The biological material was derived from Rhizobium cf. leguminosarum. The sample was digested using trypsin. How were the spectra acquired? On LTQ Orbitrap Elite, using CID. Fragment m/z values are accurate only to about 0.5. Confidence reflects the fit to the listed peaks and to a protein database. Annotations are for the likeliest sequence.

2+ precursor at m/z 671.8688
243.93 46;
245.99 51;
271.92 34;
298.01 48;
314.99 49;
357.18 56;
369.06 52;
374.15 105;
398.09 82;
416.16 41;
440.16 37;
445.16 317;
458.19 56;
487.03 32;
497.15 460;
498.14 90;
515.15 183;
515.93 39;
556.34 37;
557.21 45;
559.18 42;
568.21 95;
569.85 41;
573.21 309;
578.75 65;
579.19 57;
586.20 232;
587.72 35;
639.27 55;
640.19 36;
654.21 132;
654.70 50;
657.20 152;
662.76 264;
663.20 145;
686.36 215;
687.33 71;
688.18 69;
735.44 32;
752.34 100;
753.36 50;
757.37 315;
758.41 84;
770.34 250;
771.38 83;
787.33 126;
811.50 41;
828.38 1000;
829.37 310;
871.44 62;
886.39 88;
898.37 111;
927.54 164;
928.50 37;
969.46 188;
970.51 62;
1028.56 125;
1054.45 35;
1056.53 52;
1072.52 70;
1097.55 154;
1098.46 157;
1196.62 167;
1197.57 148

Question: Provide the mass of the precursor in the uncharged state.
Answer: 1341.723 Da, i.e. (m/z − 1.00728) × 2.

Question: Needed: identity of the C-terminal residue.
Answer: Lysine (K)

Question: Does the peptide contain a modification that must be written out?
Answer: No reportable modification.

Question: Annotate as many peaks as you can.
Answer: 245.99 y2, 374.15 y3, 445.16 y4, 573.21 y5, 686.36 y6, 757.37 y7, 828.38 y8, 927.54 y9, 1028.56 y10, 578.75 y11(2+), 314.99 b3, 416.16 b4, 515.15 b5, 586.20 b6, 657.20 b7, 770.34 b8, 898.37 b9, 969.46 b10, 1097.55 b11, 1196.62 b12, 357.18 y3-NH3, 298.01 b3-NH3, 398.09 b4-H2O, 497.15 b5-H2O, 568.21 b6-H2O, 639.27 b7-H2O, 752.34 b8-H2O, 662.76 precursor-H2O(2+), 687.33 y6 isotope, 758.41 y7 isotope, 771.38 b8 isotope, 829.37 y8 isotope, 928.50 y9 isotope, 970.51 b10 isotope, 1197.57 b12 isotope

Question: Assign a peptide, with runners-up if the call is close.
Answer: DAQTVAALQAQVK
Confidence: almost certain, 99%